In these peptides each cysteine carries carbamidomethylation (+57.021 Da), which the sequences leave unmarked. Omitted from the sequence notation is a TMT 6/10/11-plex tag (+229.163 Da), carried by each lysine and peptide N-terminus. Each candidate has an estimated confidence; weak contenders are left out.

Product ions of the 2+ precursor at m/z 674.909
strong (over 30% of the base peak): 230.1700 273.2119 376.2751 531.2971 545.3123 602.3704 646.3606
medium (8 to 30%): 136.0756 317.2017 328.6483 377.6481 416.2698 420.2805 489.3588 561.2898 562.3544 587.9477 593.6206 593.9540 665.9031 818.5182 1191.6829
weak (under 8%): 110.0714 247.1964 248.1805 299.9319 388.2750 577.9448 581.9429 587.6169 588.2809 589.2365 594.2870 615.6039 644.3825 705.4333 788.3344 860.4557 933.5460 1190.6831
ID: SVDLSELK [near certain]
PTMs: only the fixed ones | Formula: C54[13C]8H107N11[15N]2O19 | Bonds covered: 6 of 7 | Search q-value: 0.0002 | Species: Oceanidesulfovibrio marinus | Order taken from the database: S5-E6
Peaks accounted for: 230.1700 (cleaved tag), 317.2017 (b(1)), 376.2751 (y(1)), 388.2750 (a(2)), 416.2698 (b(2)), 489.3588 (y(2)), 531.2971 (b(3)), 644.3825 (b(4)), 665.9031 (prec-H2O 2+), 705.4333 (y(4)), 818.5182 (y(5)), 860.4557 (b(6)), 933.5460 (y(6))

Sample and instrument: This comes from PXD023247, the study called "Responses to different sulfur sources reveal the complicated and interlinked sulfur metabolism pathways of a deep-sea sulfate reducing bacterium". The specimen is from Oceanidesulfovibrio marinus. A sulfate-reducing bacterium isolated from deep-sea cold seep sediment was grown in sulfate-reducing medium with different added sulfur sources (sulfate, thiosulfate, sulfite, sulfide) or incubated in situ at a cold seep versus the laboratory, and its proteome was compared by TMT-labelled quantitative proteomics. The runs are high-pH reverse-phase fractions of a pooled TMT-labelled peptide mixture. Experimental condition: run type: fraction series; strain: CS1; material: cells. Digestion protease: trypsin. Measured on Q Exactive Plus (HCD).